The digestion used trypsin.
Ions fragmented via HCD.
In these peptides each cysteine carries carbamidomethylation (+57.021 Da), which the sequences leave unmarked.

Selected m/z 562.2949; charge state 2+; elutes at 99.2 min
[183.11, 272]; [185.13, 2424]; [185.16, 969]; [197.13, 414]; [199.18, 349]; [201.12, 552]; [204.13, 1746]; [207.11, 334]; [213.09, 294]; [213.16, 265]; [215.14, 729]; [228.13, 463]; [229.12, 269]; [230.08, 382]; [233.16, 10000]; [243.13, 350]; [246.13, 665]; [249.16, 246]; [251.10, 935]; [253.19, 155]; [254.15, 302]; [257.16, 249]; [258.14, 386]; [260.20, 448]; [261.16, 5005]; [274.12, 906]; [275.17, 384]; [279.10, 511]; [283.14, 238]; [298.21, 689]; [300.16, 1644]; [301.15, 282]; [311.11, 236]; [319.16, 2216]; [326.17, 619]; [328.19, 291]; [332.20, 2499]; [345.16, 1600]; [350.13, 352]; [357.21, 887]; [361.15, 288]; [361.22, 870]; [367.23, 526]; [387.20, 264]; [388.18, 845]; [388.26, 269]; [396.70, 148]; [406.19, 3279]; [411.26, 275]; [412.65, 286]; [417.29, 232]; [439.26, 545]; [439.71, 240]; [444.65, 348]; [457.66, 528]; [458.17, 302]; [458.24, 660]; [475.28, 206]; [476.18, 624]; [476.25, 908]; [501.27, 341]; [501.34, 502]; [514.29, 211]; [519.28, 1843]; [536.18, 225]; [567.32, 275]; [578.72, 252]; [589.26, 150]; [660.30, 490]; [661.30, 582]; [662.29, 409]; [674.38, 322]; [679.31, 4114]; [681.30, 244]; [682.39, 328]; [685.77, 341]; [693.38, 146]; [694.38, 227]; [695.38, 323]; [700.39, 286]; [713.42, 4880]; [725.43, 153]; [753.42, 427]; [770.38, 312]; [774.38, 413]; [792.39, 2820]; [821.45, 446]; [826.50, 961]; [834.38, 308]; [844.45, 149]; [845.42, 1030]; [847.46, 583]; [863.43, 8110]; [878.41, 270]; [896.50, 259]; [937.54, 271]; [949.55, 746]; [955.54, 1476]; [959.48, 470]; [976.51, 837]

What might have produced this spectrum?
  FLALCISN[+0.9840]GK: near certain

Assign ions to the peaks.
y2 at 204.13 | y3 at 319.16 | y4 at 406.19 | y5 at 519.28 | y6 at 679.31 | y7 at 792.39 | y7++ at 396.70 | y8 at 863.43 | y9 at 976.51 | b2 at 261.16 | b3 at 332.20 | y3-H2O at 301.15 | y4-H2O at 388.18 | y5-H2O at 501.27 | y6-H2O at 661.30 | y7-H2O at 774.38 | y8-H2O at 845.42 | b6-H2O at 700.39 | a2 at 233.16 | int(IS-H2O) at 183.11 | int(LA) at 185.13 | int(IS) at 201.12 | int(LC-CO) at 246.13 | int(LC) at 274.12 | int(LAL) at 298.21 | int(ALC) at 345.16 | int(CIS) at 361.15 | int(LCI) at 387.20 | int(LALC) at 458.24 | int(CISN[+0.9840]) at 476.18

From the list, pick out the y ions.
y2, y3, y4, y5, y6, y7, y8 and y9.

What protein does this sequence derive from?
Dual E2 ubiquitin-conjugating enzyme/E3 ubiquitin-protein ligase BIRC6 (BIRC6, Q9NR09), residues 1407 to 1416.

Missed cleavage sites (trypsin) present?
No missed sites.